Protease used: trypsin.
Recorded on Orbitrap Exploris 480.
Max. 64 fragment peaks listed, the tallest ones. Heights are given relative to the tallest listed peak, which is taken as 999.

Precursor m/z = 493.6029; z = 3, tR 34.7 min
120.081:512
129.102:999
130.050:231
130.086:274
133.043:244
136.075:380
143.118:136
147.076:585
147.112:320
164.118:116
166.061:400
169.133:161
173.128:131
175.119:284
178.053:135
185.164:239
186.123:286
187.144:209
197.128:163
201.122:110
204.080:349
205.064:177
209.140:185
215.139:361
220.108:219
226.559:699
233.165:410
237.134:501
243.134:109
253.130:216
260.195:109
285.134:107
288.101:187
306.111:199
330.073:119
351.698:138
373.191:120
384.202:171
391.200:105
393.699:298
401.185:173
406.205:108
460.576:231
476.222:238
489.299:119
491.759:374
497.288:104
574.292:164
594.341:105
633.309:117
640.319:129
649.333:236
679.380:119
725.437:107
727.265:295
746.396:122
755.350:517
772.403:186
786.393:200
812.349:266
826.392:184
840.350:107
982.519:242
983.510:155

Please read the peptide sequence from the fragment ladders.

A precursor at m/z 493.6029 with charge 3+ means a neutral mass of 1477.787 Da.

y series, C-terminal residue first, counted from water plus a proton (19.018):
y1 147.112: +128.094 = K
y2 260.195: +113.083 = L/I
y4 489.299: +229.104 = maybe Q + T; order not shown
y5 649.333: +160.034 = C(+57.02)
y6 786.393: +137.060 = H
y8 982.519: +196.126 = maybe P + V; order not shown
Spacing between the final y ion and MH+: 496.28 = a stretch that the mass alone does not identify

b series from the N-terminal end, starting value H+ (1.007):
b2 237.134: +236.127 = maybe H + V; order not shown
b3 384.202: +147.068 = F
b4 497.288: +113.086 = L/I
b5 594.341: +97.053 = P

Joining the ladders at b 594.341 and y 786.393: 99.07 = V

Putting the steps together: [236.127]FLPVHC[Carbamidomethyl][229.104]LK. This is not a full sequence. Read L as L or I.

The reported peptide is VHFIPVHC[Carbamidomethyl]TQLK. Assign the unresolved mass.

- VH: calculated 236.127, observed 236.127
- TQ: calculated 229.106, observed 229.104
The whole peptide comes to 1477.786 Da, against 1477.787 measured.

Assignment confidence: 0.99
Peak assignments: imm. F 120.081, y1-H2O+ 129.102, y1-NH3+ 130.086, imm. C(cam) 133.043, y1+ 147.112, a2+ 209.140, b2+ 237.134, y2+ 260.195, b3+ 384.202, y6++ 393.699, y11+++ 460.576, y4+ 489.299, y8++ 491.759, b4+ 497.288, b5+ 594.341, y5+ 649.333, y6+ 786.393, y8+ 982.519